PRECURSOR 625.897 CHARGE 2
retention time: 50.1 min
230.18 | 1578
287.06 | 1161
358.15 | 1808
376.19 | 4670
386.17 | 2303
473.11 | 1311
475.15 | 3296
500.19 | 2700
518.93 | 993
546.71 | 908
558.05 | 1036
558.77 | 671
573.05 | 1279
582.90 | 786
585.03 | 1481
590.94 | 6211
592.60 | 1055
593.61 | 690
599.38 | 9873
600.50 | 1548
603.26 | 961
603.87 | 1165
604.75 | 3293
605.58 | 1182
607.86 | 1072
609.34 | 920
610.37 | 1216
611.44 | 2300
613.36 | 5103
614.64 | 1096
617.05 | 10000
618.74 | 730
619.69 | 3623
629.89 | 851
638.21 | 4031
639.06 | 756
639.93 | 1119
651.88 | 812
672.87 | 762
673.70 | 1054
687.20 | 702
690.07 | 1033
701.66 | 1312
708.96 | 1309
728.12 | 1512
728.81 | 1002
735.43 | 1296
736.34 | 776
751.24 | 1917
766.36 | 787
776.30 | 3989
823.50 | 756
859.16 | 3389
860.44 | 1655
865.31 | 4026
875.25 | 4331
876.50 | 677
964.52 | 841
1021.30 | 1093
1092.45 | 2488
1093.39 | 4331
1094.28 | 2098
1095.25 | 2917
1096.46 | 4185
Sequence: [TMT6plex]-GVNLYVK[TMT6plex] - 98%
Chemical formula: C53[13C]8H101N11[15N]2O14
Calculated monoisotopic mass: 1249.7800 Da
Bonds covered: 6 of 6
Measured neutral mass: 1249.779 Da
Explained peaks:
230.18 | 1578 ?
287.06 | 1161 b(1)
358.15 | 1808 a(2) or y(1)-H2O
376.19 | 4670 y(1)
386.17 | 2303 b(2)
473.11 | 1311 ?
475.15 | 3296 y(2)
500.19 | 2700 b(3)
518.93 | 993 ?
546.71 | 908 ?
558.05 | 1036 ?
558.77 | 671 ?
573.05 | 1279 ?
582.90 | 786 ?
585.03 | 1481 ?
590.94 | 6211 ?
592.60 | 1055 ?
593.61 | 690 ?
599.38 | 9873 ?
600.50 | 1548 ?
603.26 | 961 ?
603.87 | 1165 ?
604.75 | 3293 ?
605.58 | 1182 ?
607.86 | 1072 ?
609.34 | 920 ?
610.37 | 1216 ?
611.44 | 2300 ?
613.36 | 5103 b(4)
614.64 | 1096 ?
617.05 | 10000 prec-H2O++
618.74 | 730 ?
619.69 | 3623 ?
629.89 | 851 ?
638.21 | 4031 y(3)
639.06 | 756 y(3) isotope
639.93 | 1119 ?
651.88 | 812 ?
672.87 | 762 ?
673.70 | 1054 ?
687.20 | 702 ?
690.07 | 1033 ?
701.66 | 1312 ?
708.96 | 1309 ?
728.12 | 1512 ?
728.81 | 1002 ?
735.43 | 1296 ?
736.34 | 776 ?
751.24 | 1917 y(4)
766.36 | 787 ?
776.30 | 3989 b(5)
823.50 | 756 ?
859.16 | 3389 ?
860.44 | 1655 ?
865.31 | 4026 y(5)
875.25 | 4331 b(6)
876.50 | 677 ?
964.52 | 841 y(6)
1021.30 | 1093 ?
1092.45 | 2488 ?
1093.39 | 4331 ?
1094.28 | 2098 ?
1095.25 | 2917 ?
1096.46 | 4185 ?

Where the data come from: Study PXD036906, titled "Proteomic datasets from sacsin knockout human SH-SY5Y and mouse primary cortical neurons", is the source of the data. Sample origin: Mus musculus. The proteins had been digested by trypsin. Fragmentation technique: CID. The fragment scans are low resolution (about ±0.5 m/z).